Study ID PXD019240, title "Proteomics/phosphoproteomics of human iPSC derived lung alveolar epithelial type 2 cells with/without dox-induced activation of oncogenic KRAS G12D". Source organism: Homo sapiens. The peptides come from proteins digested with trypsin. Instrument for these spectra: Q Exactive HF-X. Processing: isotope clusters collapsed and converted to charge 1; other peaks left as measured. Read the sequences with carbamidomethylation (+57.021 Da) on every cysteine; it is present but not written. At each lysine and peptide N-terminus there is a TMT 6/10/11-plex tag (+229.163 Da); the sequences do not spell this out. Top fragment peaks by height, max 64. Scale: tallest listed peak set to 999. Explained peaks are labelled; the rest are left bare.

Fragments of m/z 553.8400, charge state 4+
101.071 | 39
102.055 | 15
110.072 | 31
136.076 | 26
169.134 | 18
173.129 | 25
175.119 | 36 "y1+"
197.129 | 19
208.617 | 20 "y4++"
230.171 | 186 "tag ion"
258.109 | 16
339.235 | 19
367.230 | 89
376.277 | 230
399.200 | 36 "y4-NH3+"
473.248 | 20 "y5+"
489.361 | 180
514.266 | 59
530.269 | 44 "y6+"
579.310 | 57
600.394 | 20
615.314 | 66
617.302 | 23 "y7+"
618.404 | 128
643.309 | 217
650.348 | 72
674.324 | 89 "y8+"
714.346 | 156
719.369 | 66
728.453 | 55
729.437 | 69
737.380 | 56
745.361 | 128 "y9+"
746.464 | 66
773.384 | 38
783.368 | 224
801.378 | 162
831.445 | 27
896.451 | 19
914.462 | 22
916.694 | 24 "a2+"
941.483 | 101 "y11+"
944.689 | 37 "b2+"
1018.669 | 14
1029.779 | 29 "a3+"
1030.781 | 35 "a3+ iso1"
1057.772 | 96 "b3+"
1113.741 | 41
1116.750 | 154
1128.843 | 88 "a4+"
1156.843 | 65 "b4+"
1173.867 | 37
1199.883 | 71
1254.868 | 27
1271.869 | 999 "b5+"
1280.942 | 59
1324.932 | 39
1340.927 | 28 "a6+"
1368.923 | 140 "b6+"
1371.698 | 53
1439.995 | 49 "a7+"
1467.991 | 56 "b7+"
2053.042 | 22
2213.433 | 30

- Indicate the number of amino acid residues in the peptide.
  Number of residues: 16.

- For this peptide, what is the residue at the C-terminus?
  Arginine [R].

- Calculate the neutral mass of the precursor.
  In daltons, 2211.331, from (m/z − 1.00728) × 4.

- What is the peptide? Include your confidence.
  KKLVDPVAGSGGPGSR, probability 0.99

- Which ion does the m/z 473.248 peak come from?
  What appears at m/z 473.248 is y5+, namely the last 5 residues (GPGSR), charge 1+.

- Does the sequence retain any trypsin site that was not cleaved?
  The peptide has 2, after K1 and K2.